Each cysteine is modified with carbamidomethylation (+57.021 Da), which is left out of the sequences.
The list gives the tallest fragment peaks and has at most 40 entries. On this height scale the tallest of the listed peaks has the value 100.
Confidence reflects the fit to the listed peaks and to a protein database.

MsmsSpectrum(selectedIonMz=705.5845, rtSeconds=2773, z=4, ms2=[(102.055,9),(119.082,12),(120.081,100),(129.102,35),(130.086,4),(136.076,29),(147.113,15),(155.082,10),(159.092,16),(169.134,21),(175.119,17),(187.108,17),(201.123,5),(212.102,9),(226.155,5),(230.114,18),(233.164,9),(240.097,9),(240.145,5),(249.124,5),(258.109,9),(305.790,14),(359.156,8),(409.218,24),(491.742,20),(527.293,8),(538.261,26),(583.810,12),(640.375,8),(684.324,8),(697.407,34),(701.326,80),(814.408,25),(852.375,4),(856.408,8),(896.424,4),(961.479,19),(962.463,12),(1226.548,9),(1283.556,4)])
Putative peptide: DVCKN[Deamidated]YAEAKDVFLGM[Oxidation]FLYEYAR - 50%; alternatively DVCKNYAEAKDVFLGM[Oxidation]FLYEYAR isolated at M+1 - 20%
Observed mass: 2818.309 Da
Interpreted peaks for the first candidate:
- 102.055: imm E
- 120.081: imm F
- 136.076: imm Y
- 175.119: y1
- 187.108: a2
- 409.218: y3
- 538.261: y4
- 701.326: y5
- 814.408: y6
- 856.408: b15²⁺
- 961.479: y7

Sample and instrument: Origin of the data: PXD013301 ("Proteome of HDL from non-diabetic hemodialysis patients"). Organism of origin: Homo sapiens. Experimental condition: material: HDL from plasma; clinical group: healthy control (potential kidney donor). The sample was digested using trypsin. The spectra were recorded on Q Exactive.